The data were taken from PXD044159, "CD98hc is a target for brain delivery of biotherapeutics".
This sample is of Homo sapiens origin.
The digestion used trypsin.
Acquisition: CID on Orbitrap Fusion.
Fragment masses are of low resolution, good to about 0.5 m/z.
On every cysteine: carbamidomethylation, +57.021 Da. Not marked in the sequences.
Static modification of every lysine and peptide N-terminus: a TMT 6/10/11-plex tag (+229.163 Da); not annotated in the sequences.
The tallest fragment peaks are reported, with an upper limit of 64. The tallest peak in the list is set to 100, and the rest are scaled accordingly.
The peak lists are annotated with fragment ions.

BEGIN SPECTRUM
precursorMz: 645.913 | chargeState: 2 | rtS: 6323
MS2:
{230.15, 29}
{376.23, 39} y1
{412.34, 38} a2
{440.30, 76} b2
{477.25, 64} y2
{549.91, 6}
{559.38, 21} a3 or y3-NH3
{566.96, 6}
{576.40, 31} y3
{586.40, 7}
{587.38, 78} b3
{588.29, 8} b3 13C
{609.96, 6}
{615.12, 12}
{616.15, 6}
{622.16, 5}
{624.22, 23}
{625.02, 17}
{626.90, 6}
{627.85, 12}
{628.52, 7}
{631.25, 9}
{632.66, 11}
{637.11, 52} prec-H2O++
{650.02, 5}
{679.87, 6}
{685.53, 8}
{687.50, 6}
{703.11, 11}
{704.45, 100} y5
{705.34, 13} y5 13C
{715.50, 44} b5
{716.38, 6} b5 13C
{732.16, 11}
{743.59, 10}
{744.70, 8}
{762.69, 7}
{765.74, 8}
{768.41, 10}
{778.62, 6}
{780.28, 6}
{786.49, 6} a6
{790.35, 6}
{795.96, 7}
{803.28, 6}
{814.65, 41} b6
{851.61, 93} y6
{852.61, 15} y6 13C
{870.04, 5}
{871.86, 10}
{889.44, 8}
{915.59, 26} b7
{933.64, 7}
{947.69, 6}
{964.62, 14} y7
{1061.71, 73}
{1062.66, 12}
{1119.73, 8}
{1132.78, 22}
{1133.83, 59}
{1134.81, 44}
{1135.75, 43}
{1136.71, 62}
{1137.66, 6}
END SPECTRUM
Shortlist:
  PLFGAVTK	99%
Modifications: only the fixed ones; Chemical formula: C56[13C]8H105N11[15N]2O14; Cleavages seen: 6 of 7; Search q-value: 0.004; Observed mass: 1289.811 Da; Stretches of unproven order: G4-A5